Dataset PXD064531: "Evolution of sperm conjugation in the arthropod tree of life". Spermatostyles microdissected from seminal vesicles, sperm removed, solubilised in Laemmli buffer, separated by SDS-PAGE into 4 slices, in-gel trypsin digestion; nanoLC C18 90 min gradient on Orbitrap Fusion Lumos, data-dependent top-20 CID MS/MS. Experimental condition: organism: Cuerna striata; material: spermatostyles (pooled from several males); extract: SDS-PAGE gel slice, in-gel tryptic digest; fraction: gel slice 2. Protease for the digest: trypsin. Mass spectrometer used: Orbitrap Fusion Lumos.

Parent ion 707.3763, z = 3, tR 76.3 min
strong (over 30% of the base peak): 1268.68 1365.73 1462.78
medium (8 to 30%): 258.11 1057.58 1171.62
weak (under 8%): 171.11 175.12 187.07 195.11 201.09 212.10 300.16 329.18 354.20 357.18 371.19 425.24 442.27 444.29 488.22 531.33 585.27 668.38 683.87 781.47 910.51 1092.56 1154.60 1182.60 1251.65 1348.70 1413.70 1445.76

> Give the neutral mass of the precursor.
Neutral mass = 3 × (m/z − 1.00728) = 2119.107 Da.

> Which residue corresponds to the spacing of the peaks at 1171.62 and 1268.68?
It works out to 97.06, which fits proline (P) (residue mass 97.05).

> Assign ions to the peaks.
175.12 = y1 +R, 444.29 = y4 +GLV, 531.33 = y5 +S, 668.38 = y6 +H, 781.47 = y7 +I, 910.51 = y8 +E, 1057.58 = y9 +F, 1171.62 = y10 +N, 1268.68 = y11 +P, 1365.73 = y12 +P, 1462.78 = y13 +P, 171.11 = b2 +IG, 300.16 = b3 +E, 371.19 = b4 +A, 1154.60 = y10-NH3, 1251.65 = y11-NH3, 1348.70 = y12-NH3, 1445.76 = y13-NH3, 187.07 = internal-GE, 195.11 = internal-PP, 201.09 = internal-EA, 212.10 = internal-PN, 258.11 = internal-GEA, 357.18 = internal-GEAV, 488.22 = internal-PNFE, 585.27 = internal-PPNFE

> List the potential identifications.
IGEAVSTPPPNFEIHSGLVR
ID confidence: 99%

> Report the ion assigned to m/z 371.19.
m/z 371.19 is assigned as b4, that is, the first 4 residues (IGEA), charge 1+.

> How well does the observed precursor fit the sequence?
m/z calculated: 707.3760. Resulting error: +0.4 ppm.

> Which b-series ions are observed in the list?
b2, b3 and b4.

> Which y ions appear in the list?
y1, y4, y5, y6, y7, y8, y9, y10, y11, y12 and y13.